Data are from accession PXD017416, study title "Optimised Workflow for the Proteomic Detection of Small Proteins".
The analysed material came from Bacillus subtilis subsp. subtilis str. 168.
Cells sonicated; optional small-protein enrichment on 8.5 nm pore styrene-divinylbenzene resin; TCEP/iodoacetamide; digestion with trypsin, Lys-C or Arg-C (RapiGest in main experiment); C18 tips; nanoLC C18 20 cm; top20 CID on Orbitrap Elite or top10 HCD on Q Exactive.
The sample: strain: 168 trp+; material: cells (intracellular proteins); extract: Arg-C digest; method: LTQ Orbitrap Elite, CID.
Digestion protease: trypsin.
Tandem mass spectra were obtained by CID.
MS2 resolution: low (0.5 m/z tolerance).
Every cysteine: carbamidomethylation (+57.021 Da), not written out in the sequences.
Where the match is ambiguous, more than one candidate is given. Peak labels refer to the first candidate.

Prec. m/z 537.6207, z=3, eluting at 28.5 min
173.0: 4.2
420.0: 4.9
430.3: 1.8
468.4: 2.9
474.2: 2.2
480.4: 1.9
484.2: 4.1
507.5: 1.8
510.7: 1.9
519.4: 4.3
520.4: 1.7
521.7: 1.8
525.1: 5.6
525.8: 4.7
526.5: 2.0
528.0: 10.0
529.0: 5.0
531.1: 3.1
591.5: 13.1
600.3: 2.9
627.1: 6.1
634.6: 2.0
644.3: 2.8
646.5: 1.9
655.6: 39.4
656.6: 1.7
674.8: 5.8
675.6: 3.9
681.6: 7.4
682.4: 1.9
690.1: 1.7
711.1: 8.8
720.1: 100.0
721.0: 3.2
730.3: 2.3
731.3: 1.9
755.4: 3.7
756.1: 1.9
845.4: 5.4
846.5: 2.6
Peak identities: 600.3 y5; 420.0 y7^2+; 484.2 y8^2+; 591.5 y10^2+; 627.1 y11^2+; 655.6 y12^2+; 720.1 y13^2+; 173.0 b2; 644.3 b7; 711.1 y13-H2O^2+ or y13-NH3^2+
Top candidate: TAEGALTETHAILQR (0.99)
Modified residues: none
Molecular formula: C68H115N21O24
Theoretical neutral mass: 1609.8424 Da
Precursor error: -1.3 ppm
Bond coverage: 7 of 14
Protein match: Flagellin (hag, P02968)
Taxon: Bacillus subtilis
Residues the ladder does not order: T1-A2, L6-T7, T9-H10, A11-R15